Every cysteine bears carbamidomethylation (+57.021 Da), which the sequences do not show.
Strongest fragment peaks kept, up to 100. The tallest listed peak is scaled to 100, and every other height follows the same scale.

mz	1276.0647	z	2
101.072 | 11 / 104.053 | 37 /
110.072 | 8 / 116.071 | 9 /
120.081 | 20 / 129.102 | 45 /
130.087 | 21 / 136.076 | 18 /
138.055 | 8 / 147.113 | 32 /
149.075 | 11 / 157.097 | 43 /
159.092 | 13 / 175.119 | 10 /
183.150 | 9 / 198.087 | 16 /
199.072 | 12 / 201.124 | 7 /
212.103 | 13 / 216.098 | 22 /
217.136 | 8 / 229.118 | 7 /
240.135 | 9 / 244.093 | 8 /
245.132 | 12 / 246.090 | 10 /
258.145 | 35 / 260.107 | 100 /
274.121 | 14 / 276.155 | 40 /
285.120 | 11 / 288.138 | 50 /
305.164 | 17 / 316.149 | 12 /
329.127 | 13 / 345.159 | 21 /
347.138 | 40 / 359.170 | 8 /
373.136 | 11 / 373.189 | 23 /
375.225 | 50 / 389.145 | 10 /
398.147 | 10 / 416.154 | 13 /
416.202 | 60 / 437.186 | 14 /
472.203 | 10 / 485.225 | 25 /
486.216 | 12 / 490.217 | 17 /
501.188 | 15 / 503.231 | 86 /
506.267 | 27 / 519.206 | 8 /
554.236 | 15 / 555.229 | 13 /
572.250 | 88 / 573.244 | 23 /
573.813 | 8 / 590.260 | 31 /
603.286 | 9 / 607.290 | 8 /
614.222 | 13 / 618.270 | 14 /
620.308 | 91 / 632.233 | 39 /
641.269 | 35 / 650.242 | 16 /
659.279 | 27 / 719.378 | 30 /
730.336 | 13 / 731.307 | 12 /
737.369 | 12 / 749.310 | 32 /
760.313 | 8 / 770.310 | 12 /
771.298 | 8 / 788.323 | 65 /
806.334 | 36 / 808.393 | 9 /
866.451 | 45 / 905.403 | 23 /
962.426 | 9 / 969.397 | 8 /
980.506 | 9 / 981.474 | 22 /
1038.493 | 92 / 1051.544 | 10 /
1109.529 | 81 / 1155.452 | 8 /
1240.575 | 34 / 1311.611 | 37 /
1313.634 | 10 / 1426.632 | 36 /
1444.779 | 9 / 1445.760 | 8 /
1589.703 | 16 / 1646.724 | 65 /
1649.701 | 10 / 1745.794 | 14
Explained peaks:
m/z 147.113: y1
m/z 276.155: y2
m/z 375.225: y3
m/z 506.267: y4
m/z 620.308: y5
m/z 719.378: y6
m/z 866.451: y7
m/z 981.474: y8
m/z 1038.493: y9
m/z 1109.529: y10
m/z 1240.575: y11
m/z 1311.611: y12
m/z 1426.632: y13
m/z 1589.703: y14
m/z 1646.724: y15
m/z 1745.794: y16
m/z 157.097: b1
m/z 288.138: b2
m/z 416.202: b3
m/z 503.231: b4
m/z 590.260: b5
m/z 806.334: b7
m/z 905.403: b8
m/z 962.426: b9
m/z 130.087: y1-NH3
m/z 258.145: y2-H2O
m/z 603.286: y5-NH3
m/z 485.225: b4-H2O
m/z 572.250: b5-H2O
m/z 659.279: b6-H2O
m/z 788.323: b7-H2O
m/z 129.102: a1
m/z 198.087: internal QS-H2O
m/z 201.124: internal EV-CO
m/z 216.098: internal QS
m/z 229.118: internal EV
m/z 244.093: internal AGD
m/z 246.090: internal NM
m/z 260.107: internal MQ
m/z 274.121: internal AMA
m/z 316.149: internal SEV
m/z 329.127: internal MQS-H2O
m/z 345.159: internal VNM
m/z 347.138: internal MQS
m/z 101.072: Q immonium
m/z 104.053: M immonium
m/z 120.081: F immonium
m/z 136.076: Y immonium
Shortlist:
1. (carb)-IMQSSSEVGYDAMAGDFVNMVEK (confidence 99%)
PTMs: carbamylation on the N-terminus
Precursor error: +2.8 ppm
Bond coverage: 21 of 22
Protein: 60 kDa heat shock protein, mitochondrial (HSPD1, P10809)
Observed mass: 2550.115 Da

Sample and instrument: Sample: Homo sapiens. Conditions of this sample: material: cell line; strain: KURAMOCHI. Digestion enzyme: trypsin. The fragmentation method was HCD.